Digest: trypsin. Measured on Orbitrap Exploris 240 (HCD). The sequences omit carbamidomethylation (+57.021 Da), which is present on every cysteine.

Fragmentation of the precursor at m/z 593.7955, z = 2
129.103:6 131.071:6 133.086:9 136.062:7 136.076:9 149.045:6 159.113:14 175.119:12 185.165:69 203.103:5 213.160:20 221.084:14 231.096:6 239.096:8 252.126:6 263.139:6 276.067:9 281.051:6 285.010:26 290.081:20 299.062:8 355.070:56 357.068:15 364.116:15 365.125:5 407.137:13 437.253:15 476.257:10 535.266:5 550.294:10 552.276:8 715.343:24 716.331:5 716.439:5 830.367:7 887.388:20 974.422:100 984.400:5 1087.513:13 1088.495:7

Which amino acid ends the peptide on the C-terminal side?
Arginine (R).

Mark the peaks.
- y1 +R, 175.119
- y3 +YV, 437.253
- y4 +D, 552.276
- y5 +Y, 715.343
- y6 +D, 830.367
- y7 +G, 887.388
- y8 +S, 974.422
- y9 +L, 1087.513
- b2 +VL, 213.160
- a2, 185.165
- int. YV, 263.139
- immonium Y, 136.076

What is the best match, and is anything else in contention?
VLSGDYDYVR, probability 90%

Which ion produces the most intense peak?
m/z 974.422: y8, the last 8 residues (SGDYDYVR), charge 1+.

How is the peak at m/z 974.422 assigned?
m/z: 974.422 | Ion: y8 | Description: the last 8 residues (SGDYDYVR), charge 1+

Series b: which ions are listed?
b2.

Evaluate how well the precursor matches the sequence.
The calculated m/z is 593.7906, so the error is +8.3 ppm.